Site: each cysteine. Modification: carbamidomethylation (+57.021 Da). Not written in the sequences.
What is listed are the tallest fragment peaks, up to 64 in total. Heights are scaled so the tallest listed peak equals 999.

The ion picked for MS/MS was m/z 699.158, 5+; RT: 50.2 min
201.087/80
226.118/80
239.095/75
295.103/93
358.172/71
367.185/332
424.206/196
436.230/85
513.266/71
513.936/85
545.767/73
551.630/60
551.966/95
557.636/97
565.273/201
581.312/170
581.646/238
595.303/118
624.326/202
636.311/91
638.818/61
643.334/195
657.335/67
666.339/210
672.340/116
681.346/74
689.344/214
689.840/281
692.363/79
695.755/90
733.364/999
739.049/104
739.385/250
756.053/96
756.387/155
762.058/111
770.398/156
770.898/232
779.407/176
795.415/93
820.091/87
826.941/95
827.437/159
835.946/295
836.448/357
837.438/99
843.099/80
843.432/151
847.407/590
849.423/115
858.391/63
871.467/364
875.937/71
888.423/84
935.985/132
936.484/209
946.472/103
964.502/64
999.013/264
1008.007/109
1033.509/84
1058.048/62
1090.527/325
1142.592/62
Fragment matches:
ion	m/z
y6	733.364
y7	847.407
b17++	871.467
b16++ isotope	836.448
y6++	367.185
y10	1090.527
b16++	835.946
y13++ isotope	689.840
b20-H2O++	999.013
b22+++ isotope	739.385
b17+++ isotope	581.646
b15-NH3++	770.898
y13++	689.344
b18++ isotope	936.484
b18+++	624.326
y4	565.273
y7++	424.206
b19+++	643.334
b15++	779.407
b17+++	581.312
b16-NH3++	827.437
b15-H2O++	770.398
b18++	935.985
y11++	595.303
b20+++	672.340
b20++	1008.007
b22+++	739.049
y8	946.472
b16+++	557.636
b16-H2O++	826.941
y5	636.311
b25+++	820.091
y3	436.230
y9	1033.509
int(AE)	201.087
y10++	545.767
int(GSVN)	358.172
b19++	964.502
b23-H2O++	1142.592
y12++	638.818
Proposed sequence: KLKTEQGGAHFSVSSLAEGSVTSVGSVNPAENFR isolated at M+1
Probability: 90%
Next best: none
Modifications: none
Molecular formula: C150H240N44O52
Cleavages seen: 17 of 33

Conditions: The analysed material came from Homo sapiens. The peptides result from digestion with trypsin. Fragmentation = HCD.